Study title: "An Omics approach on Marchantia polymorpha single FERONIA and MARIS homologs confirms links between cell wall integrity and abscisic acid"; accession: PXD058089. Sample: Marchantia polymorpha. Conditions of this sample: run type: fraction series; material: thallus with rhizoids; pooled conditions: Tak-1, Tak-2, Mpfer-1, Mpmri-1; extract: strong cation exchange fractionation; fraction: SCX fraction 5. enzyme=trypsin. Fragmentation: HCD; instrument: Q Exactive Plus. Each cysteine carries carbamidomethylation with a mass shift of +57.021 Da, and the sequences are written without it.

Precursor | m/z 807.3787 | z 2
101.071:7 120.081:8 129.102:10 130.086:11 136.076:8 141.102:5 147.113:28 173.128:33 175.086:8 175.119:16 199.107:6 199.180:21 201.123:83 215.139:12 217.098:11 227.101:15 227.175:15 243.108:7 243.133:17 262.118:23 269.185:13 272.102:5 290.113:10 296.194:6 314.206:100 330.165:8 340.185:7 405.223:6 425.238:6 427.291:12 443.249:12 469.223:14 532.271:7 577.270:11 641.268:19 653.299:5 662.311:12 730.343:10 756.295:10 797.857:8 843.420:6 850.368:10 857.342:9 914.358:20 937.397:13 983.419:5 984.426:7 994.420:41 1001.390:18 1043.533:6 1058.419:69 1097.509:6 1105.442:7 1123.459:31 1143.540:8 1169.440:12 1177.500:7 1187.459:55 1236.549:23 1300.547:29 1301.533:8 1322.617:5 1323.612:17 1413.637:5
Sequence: SLIIEGSGTDGDFM(ox)R [almost certain, 99%]
PTMs: oxidation on M14
Mass error: +1.6 ppm
Share of listed intensity explained: 69%
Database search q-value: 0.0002
Residues whose order the peaks leave open: S1-L2, G11-D12, F13-M14
Marked peaks:
101.071 7 n/a
120.081 8 imm(F)
129.102 10 n/a
130.086 11 n/a
136.076 8 n/a
141.102 5 n/a
147.113 28 n/a
173.128 33 a2
175.086 8 n/a
175.119 16 y1
199.107 6 n/a
199.180 21 int LI-CO
201.123 83 b2
215.139 12 int IE-CO
217.098 11 n/a
227.101 15 n/a
227.175 15 int LI
243.108 7 n/a
243.133 17 int IE
262.118 23 n/a
269.185 13 n/a
272.102 5 n/a
290.113 10 n/a
296.194 6 b3-H2O
314.206 100 b3
330.165 8 n/a
340.185 7 n/a
405.223 6 y3-CH4SO
425.238 6 n/a
427.291 12 b4
443.249 12 n/a
469.223 14 y3
532.271 7 n/a
577.270 11 y5-CH4SO
641.268 19 y5
653.299 5 n/a
662.311 12 n/a
730.343 10 n/a
756.295 10 y6
797.857 8 n/a
843.420 6 n/a
850.368 10 y8-CH4SO
857.342 9 y7
914.358 20 y8
937.397 13 y9-CH4SO
983.419 5 n/a
984.426 7 n/a
994.420 41 y10-CH4SO
1001.390 18 y9
1043.533 6 n/a
1058.419 69 y10
1097.509 6 n/a
1105.442 7 n/a
1123.459 31 y11-CH4SO
1143.540 8 n/a
1169.440 12 y11-H2O
1177.500 7 n/a
1187.459 55 y11
1236.549 23 y12-CH4SO
1300.547 29 y12
1301.533 8 n/a
1322.617 5 n/a
1323.612 17 n/a
1413.637 5 y13